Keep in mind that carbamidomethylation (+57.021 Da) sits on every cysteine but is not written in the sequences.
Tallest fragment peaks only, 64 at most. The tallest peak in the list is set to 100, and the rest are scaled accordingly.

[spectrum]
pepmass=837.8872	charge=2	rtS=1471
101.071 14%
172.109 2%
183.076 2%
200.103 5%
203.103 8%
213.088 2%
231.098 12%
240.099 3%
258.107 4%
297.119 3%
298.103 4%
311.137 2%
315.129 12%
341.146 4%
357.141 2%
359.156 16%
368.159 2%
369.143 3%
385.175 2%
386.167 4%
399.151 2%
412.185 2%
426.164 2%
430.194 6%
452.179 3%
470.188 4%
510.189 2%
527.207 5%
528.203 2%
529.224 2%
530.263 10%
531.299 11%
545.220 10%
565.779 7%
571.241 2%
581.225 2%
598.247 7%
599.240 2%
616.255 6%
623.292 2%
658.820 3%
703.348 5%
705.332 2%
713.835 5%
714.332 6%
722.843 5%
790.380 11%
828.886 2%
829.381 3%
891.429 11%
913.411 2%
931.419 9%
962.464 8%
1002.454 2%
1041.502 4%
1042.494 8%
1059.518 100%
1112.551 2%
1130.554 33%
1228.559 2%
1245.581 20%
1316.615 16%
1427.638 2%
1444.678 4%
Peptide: TEQADAPATSGDNNRK [almost certain]
Mods: none | Formula: C65H107N23O29 | Precursor mass error: -0.4 ppm | Share of listed intensity explained: 87% | Precursor neutral mass: 1673.760 Da | Residues the ladder does not order: T1-E2, G11-D12, N13-K16
Labelled peaks: {"y4": 531.299, "y6": 703.348, "y7": 790.380, "y8": 891.429, "y9": 962.464, "y10": 1059.518, "y10²⁺": 530.263, "y11": 1130.554, "y11²⁺": 565.779, "y12": 1245.581, "y12²⁺": 623.292, "y13": 1316.615, "y14": 1444.678, "y14²⁺": 722.843, "b2": 231.098, "b3": 359.156, "b4": 430.194, "b5": 545.220, "b6": 616.255, "y10-H2O": 1041.502, "y10-NH3": 1042.494, "y11-H2O": 1112.551, "y12-NH3": 1228.559, "y14-NH3": 1427.638, "y14-H2O²⁺": 713.835, "y14-NH3²⁺": 714.332, "b2-H2O": 213.088, "b3-H2O": 341.146, "b4-H2O": 412.185, "b5-H2O": 527.207, "b6-H2O": 598.247, "a2": 203.103, "precursor-H2O²⁺": 828.886, "precursor-NH3²⁺": 829.381, "QA-CO internal": 172.109, "QA internal": 200.103, "EQ-H2O internal": 240.099, "EQ internal": 258.107, "QAD internal": 315.129, "QADA internal": 386.167, "PATSGD internal": 529.224, "Imm-Q": 101.071}

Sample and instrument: Digestion of the proteins employed trypsin. How were the spectra acquired? On Q Exactive, using HCD.